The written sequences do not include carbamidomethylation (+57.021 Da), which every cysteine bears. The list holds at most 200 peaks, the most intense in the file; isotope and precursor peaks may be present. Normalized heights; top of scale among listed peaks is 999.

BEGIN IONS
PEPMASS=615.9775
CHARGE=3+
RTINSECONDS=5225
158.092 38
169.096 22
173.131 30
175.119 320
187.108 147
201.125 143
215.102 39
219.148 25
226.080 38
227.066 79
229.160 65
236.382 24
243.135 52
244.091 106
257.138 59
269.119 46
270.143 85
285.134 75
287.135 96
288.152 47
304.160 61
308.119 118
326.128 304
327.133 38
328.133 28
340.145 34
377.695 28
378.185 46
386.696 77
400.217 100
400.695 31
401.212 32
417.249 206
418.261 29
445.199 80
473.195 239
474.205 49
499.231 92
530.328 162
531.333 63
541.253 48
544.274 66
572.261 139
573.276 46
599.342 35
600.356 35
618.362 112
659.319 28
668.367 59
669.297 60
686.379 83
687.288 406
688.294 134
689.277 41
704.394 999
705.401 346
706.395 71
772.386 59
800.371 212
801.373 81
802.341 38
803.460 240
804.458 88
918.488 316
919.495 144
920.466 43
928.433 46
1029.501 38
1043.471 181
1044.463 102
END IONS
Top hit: GMHFVDLQDVSSLLER 99%
Mods: none
Monoisotopic mass: 1844.9091 Da
Backbone bonds with an ion: 12 of 15
Protein's organism: Streptococcus pneumoniae
Assigned peaks: y1-NH3 = 158.092, int(VS-H2O) = 169.096, y1 = 175.119, int(VS) = 187.108, int(VD) = 215.102, int(LE) = 243.135, int(QD) = 244.091, int(HF-CO) = 257.138, int(HF) = 285.134, y2-NH3 = 287.135, y2 = 304.160, b3-H2O = 308.119, b3 = 326.128, b3 iso1 = 327.133, y3-NH3 = 400.217, b7 2+ = 400.695, y3 = 417.249, a4 = 445.199, b4 = 473.195, int(HFVD) = 499.231, y4 = 530.328, y4 iso1 = 531.333, b5 = 572.261, y5-H2O = 599.342, y6-H2O = 686.379, b6 = 687.288, b6 iso1 = 688.294, y6 = 704.394, y6 iso1 = 705.401, b7 = 800.371, b7 iso1 = 801.373, y7 = 803.460, y7 iso1 = 804.458, y8 = 918.488, y8 iso1 = 919.495, b8 = 928.433, b9 = 1043.471

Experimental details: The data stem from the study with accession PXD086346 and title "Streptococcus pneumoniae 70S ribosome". Biological source: Streptococcus pneumoniae TIGR4. Conditions of this sample: strain: TIGR4; material: purified 70S ribosome; genotype: wild type; extract: in-gel trypsin digest, three gel slices. Digestion of the proteins employed trypsin. MS/MS acquired on Q Exactive HF.